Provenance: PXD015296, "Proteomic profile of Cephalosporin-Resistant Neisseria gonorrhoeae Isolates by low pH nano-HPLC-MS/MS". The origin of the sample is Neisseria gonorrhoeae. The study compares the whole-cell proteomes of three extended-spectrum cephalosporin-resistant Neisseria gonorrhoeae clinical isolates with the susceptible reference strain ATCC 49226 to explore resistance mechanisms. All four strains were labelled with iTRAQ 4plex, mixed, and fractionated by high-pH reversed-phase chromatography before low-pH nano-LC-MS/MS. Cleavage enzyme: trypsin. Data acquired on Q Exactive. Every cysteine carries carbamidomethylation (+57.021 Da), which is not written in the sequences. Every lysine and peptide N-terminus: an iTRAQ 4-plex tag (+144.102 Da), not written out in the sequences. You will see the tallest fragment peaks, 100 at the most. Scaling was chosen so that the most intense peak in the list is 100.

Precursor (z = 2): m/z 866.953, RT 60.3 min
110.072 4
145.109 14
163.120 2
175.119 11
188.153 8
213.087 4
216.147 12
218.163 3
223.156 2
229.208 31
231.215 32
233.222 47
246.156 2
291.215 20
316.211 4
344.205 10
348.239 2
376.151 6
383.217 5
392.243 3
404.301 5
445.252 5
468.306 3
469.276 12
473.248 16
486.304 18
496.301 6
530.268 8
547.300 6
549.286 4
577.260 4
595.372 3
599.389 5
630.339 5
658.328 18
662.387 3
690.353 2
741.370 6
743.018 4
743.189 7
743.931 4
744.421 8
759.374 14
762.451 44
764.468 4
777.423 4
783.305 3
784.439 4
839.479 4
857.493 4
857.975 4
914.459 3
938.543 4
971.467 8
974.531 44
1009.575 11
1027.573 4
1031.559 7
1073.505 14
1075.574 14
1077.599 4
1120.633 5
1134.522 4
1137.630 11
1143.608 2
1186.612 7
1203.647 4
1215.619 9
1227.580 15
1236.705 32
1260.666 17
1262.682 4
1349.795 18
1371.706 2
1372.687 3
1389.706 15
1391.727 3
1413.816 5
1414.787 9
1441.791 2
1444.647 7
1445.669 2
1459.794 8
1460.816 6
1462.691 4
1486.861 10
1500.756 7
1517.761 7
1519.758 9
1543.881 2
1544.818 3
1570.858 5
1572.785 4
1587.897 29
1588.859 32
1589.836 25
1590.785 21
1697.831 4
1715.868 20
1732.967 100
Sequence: AQEGQTPDYLPTLR
ID confidence: confident, 99%
Modifications: only the fixed ones; Formula: C73[13C]3H121N20[15N]O25; Share of listed intensity explained: 31%; Bond coverage: 10 of 13; Protein match: Cell division topological specificity factor (minE, P58152); Taxon: Neisseria gonorrhoeae; Precursor neutral mass: 1731.891 Da
Annotation:
* 974.53 = y(8)
* 762.45 = y(6)
* 486.30 = y(4)
* 658.33 = b(5)
* 1260.67 = y(11)
* 473.25 = b(3)
* 1389.71 = y(12)
* 759.37 = b(6)
* 1075.57 = y(9)
* 145.11 = tag ion
* 469.28 = y(4)-NH3
* 216.15 = b(1)
* 175.12 = y(1)
* 344.21 = b(2)
* 188.15 = a(1)
* 530.27 = b(4)
* 1517.76 = y(13)
* 1186.61 = y(10)-NH3
* 741.37 = b(6)-H2O
* 376.15 = PDY internal
* 599.39 = y(5)
* 445.25 = a(3)
* 1203.65 = y(10)
* 316.21 = a(2)
* 1134.52 = b(9)
* 1372.69 = y(12)-NH3